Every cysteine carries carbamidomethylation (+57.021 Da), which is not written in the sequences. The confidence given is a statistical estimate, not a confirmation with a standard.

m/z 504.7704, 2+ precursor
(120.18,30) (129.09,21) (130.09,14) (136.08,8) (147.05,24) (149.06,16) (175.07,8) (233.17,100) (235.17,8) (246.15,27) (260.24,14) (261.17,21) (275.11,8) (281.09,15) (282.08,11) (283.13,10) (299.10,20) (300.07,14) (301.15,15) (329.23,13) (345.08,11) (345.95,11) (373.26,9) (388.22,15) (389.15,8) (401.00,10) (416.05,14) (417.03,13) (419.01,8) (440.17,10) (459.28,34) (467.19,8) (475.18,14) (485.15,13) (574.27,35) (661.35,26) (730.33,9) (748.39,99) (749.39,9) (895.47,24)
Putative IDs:
* IFSLEGTNK 90%
Mods: none; Molecular formula: C45H73N11O15; Precursor error: -2.5 ppm; Measured neutral mass: 1007.526 Da; Residues whose order the peaks leave open: L4-N8
Ions assigned: 233.17 is a2+, 748.39 is y7+, 120.18 is immonium F, 661.35 is y6+, 147.05 is y1+, 895.47 is y8+, 129.09 is y1-H2O+, 261.17 is y2+ or b2+, 749.39 is y7+ isotope, 730.33 is y7-H2O+ or b7-H2O+

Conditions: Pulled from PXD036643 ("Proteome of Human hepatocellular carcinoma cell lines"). Sampled organism(s): Homo sapiens. Sample conditions: run type: fraction series; strain: HCCLM3; material: cultured cells; health: hepatocellular carcinoma; medium: DMEM with 10% fetal bovine serum; extract: whole-cell lysate tryptic peptides, high-pH reversed-phase fractionated; fraction: 4. Protease: trypsin. Fragment spectra were generated by HCD and measured on Q Exactive HF. Expect fragment mass errors of up to 0.5 m/z.